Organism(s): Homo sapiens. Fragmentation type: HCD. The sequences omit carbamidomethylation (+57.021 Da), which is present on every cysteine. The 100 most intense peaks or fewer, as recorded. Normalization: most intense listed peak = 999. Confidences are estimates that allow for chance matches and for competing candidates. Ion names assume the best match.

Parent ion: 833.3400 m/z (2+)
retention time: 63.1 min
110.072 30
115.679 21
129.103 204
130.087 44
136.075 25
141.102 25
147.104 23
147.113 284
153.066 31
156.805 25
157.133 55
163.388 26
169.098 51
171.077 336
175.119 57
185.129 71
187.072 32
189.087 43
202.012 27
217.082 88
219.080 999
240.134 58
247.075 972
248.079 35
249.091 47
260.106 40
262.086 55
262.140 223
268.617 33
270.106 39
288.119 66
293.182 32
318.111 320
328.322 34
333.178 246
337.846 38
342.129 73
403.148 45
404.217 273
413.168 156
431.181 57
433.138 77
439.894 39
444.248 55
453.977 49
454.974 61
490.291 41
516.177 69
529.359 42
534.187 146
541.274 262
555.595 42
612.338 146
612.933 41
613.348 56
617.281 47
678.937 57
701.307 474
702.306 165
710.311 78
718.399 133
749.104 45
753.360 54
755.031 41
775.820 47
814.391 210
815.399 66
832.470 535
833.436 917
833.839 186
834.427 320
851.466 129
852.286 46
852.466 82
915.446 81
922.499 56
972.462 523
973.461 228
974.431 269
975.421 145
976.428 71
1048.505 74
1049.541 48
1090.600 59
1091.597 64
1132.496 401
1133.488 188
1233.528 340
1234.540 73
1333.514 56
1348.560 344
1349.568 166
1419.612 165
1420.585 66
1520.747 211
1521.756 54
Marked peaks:
immonium H	110.072
y1-18	129.103
y1-17	130.087
y1	147.113
int AD	187.072
int DT-28	189.087
int DT	217.082
a2	219.080
b2	247.075
b2+i	248.079
int TC	262.086
y2	262.140
int ADT	288.119
b3	318.111
y3	333.178
y4	404.217
b4	433.138
b5-18	516.177
b5	534.187
y5	541.274
y11^2	617.281
y6	701.307
y6+i	702.306
y13^2	710.311
y14^2	775.820
y7	814.391
y7+i	815.399
b8	852.286
y8	915.446
y9	972.462
y9+i	973.461
y10	1132.496
y11	1233.528
y11+i	1234.540
b12	1333.514
y12	1348.560
y12+i	1349.568
y13	1419.612
Sequence: DMADTCGTICHAADK [very high]
Mods: only the fixed ones
Formula: C64H104N20O26S3
Error: +3.7 ppm
Share of listed intensity explained: 58%
Backbone bonds with an ion: 14 of 14
Observed mass: 1664.665 Da